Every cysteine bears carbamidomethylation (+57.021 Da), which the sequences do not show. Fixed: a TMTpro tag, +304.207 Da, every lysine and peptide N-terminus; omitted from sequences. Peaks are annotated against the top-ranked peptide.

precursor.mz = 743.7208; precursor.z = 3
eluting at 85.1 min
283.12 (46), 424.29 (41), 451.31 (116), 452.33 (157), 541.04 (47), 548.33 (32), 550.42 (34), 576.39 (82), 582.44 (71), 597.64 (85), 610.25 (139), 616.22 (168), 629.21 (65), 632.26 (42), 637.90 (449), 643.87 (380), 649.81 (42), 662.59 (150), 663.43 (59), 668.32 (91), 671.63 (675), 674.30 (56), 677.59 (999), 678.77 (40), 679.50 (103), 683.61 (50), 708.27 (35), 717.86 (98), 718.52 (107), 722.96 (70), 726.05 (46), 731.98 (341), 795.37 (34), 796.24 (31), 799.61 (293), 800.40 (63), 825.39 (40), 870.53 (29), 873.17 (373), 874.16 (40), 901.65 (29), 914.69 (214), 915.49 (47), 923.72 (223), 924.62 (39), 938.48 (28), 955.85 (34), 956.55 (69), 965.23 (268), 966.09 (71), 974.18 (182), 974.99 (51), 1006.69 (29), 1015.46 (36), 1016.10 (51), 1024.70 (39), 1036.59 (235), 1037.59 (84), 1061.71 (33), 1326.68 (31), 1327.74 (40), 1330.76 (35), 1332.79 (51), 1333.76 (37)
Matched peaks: y2 (283.12), y5 (632.26), y6 (795.37), b7(2+) (576.39), b9(2+) (717.86), b10(2+) (799.61), b11(2+) (873.17), b12(2+) (923.72), b13(2+) (974.18), b14(2+) (1024.70), b12-H2O(2+) (914.69), b13-H2O(2+) (965.23), b12(3+) or b8-H2O(2+) (616.22)
Proposed peptide: AIHFIHQPWYFTTTY (99%)
PTMs: only the fixed ones
Calculated mass: 2228.1380 Da
Precursor error: +1.2 ppm
Matched intensity: 27%
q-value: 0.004
Measured neutral mass: 2228.141 Da
Termini: one end was not made by the enzyme

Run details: The sample was taken from Homo sapiens. The digestion used trypsin. Acquired on Orbitrap Eclipse with CID. The fragment scans are low resolution (about ±0.5 m/z).